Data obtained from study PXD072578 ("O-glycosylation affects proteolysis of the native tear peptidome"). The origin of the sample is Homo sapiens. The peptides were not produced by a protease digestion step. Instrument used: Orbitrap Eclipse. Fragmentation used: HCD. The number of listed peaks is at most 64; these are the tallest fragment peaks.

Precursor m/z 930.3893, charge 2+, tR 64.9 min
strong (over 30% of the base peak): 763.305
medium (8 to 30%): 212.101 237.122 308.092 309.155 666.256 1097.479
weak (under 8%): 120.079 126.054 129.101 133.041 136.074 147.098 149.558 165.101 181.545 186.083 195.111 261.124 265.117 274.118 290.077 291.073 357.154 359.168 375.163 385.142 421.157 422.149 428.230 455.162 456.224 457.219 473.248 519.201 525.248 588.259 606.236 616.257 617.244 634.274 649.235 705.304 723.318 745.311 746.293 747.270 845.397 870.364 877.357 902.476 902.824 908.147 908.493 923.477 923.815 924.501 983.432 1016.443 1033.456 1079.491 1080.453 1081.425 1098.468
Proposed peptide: TYGQC(cam)LM(ox)LNPPNFC(cam)E - 99%
Modified residues: carbamidomethylation on C5, oxidation on M7 and carbamidomethylation on C14
Chemical formula: C79H118N20O26S3
Precursor mass error: -2.6 ppm
Share of listed intensity explained: 63%
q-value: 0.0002
Neutral mass: 1858.764 Da
Stretches of unproven order: T1-Y2, G3-L6, P11-N12, C14-E15
Annotation:
F immonium: 120.079
Y immonium: 136.074
a2: 237.122
b2: 265.117
y2-H2O: 290.077
y2: 308.092
int(NPP): 309.155
int(C(cam)LM(ox)): 421.157
int(NFC(cam)): 422.149
y3: 455.162
int(PPNF): 456.224
int(PNFC(cam)): 519.201
int(PPNFC(cam)): 616.257
y5-NH3: 649.235
y5: 666.256
b6-H2O: 705.304
b6: 723.318
y6-H2O: 745.311
y6-NH3: 746.293
y6: 763.305
b7: 870.364
y7: 877.357
b8: 983.432
b9-NH3: 1080.453
b9: 1097.479